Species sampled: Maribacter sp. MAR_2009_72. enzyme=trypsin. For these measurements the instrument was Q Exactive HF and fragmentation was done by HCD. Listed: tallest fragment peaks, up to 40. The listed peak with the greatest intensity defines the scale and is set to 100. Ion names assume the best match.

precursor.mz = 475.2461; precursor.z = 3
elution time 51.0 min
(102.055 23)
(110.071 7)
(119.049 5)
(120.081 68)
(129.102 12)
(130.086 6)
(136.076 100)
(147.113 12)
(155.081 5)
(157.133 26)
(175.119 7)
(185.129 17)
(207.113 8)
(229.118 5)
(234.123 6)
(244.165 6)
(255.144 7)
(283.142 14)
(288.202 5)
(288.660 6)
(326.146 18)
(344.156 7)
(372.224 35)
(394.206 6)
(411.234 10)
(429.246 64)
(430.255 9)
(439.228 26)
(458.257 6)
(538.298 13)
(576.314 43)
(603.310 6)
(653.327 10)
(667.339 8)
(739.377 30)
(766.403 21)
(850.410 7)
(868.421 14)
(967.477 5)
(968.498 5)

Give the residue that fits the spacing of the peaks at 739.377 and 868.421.
Observed 129.044, residue mass 129.043, matched to glutamate (E).

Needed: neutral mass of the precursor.
It comes to 1422.716 Da, via (m/z − 1.00728) × 3.

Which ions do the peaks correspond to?
102.055 imm E, 120.081 imm F, 129.102 y1-H2O, 130.086 y1-NH3, 136.076 imm Y, 147.113 y1, 155.081 internal GP, 157.133 internal AI-CO, 185.129 internal AI, 229.118 internal VE, 283.142 internal GPGA, 288.660 y6++, 326.146 b5-H2O, 344.156 b5, 372.224 y4, 429.246 y5, 439.228 b6-H2O, 538.298 b7-H2O, 576.314 y6, 667.339 b8-H2O, 739.377 y7, 850.410 y8-H2O, 868.421 y8

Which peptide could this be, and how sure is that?
GGTGAIVEYFGPGAK
Conf.: high, 99%
Not ruled out: none

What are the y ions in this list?
y1, y4, y5, y6, y7 and y8.

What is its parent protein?
Aconitate hydratase A (CJ263_01540, A0A223V0W8, Maribacter cobaltidurans), residues 227 to 241.

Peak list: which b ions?
b5.